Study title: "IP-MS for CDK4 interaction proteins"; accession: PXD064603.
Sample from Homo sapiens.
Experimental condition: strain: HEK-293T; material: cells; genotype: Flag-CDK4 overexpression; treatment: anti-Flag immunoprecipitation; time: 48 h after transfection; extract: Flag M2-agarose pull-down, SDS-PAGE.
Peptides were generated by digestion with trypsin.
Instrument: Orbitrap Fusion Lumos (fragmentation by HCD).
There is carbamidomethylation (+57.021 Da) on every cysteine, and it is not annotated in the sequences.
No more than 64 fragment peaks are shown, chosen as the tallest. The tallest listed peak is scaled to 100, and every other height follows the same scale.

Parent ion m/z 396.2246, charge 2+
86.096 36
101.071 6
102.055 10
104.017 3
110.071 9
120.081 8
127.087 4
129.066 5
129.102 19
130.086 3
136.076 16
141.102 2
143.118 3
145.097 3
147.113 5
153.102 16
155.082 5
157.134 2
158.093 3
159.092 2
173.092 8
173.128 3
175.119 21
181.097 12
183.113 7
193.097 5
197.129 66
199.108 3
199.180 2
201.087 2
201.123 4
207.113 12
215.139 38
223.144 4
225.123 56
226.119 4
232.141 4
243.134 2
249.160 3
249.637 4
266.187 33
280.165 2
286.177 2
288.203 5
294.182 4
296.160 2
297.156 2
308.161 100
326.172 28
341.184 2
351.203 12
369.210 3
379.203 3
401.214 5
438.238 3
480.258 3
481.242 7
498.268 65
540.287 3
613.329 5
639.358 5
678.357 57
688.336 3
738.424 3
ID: VPPPPER
Estimated confidence: leaning
Peak assignments: 175.119 -> y1, 401.214 -> y3, 498.268 -> y4, 249.637 -> y4(2+), 197.129 -> b2, 294.182 -> b3, 158.093 -> y1-NH3, 480.258 -> y4-H2O, 481.242 -> y4-NH3, 266.187 -> a3, 102.055 -> immonium E